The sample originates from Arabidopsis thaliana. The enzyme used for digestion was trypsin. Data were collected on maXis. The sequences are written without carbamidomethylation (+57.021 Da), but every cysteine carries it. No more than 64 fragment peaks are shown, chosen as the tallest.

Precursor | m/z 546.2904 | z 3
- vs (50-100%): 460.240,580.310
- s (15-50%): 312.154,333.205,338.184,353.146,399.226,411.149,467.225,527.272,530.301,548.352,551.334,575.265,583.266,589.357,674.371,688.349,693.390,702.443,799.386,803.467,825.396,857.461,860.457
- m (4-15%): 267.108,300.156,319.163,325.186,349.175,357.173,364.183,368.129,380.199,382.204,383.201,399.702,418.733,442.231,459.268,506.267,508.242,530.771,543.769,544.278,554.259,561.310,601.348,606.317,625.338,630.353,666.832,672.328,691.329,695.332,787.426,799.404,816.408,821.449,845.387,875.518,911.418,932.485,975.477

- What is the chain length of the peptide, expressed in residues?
  Residue count: 14.

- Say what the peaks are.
  338.18 = b3, 357.17 = QID internal, 399.70 = y7-18(2+), 442.23 = y4-18, 460.24 = y4, 467.23 = b4, 575.27 = y5, 580.31 = b5, 688.35 = y6, 693.39 = b6, 799.39 = y7-17, 816.41 = y7, 821.45 = b7, 932.49 = b8-17

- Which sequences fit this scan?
  SIHELLQQIDPSEK [99%]

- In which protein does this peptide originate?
  Transcription initiation factor TFIID subunit 12 (TAF12, Q9SR71), residues 404 to 417 (not unique: other genes encoding it, 1).

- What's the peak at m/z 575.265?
  The signal at m/z 575.265 corresponds to y5, namely the last 5 residues (DPSEK), charge 1+.

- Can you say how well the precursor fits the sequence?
  That is an error of +1.6 ppm, since the calculated m/z is 546.2895.